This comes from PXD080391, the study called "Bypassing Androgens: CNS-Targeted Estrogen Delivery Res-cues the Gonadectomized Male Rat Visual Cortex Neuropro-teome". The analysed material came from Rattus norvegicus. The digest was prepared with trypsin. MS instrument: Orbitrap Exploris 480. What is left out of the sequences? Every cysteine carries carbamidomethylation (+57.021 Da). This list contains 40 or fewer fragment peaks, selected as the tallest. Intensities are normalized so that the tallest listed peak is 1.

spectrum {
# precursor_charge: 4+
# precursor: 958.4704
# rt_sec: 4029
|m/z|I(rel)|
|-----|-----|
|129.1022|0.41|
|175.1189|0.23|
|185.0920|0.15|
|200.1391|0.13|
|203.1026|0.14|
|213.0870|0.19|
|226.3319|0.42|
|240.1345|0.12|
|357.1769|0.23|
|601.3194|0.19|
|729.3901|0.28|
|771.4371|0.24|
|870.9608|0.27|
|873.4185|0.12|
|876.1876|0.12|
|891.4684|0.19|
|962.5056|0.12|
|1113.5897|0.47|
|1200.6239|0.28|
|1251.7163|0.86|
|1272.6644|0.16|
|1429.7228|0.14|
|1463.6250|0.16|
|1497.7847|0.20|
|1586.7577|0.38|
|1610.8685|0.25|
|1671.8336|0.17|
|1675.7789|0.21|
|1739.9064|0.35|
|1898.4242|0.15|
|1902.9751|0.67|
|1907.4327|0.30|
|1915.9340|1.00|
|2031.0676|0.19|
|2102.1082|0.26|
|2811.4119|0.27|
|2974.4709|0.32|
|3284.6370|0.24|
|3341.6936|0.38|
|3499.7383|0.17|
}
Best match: ETTGTGPNVYHENDTIAKYEIMDGAPVRGESIPIR - 90%
Modifications: none | Elemental formula: C165H260N46O57S | Calculated monoisotopic mass: 3829.8581 Da | Share of listed intensity explained: 51% | Source protein: Similar to Vacuolar protein sorting 26 homolog (VPS26 protein homolog), isoform CRA_a (Vps26b, M0R4K2) | Protein positions: 213-247 | Order not fixed by the main ion series: E1-T3, G4-G6, P7-V9, H11-I16, M22-D23, G24-R28, G29-I34
Peak assignments: 175.1189: y1, 200.1391: int AK, 203.1026: a2, 213.0870: b2-H2O, 771.4371: y7, 1251.7163: y12, 1497.7847: y14, 1610.8685: y15, 1739.9064: y16, 1902.9751: y17, 1915.9340: parent(2+), 2031.0676: y18, 2102.1082: y19, 2811.4119: y25, 2974.4709: y26, 3284.6370: y29, 3499.7383: y32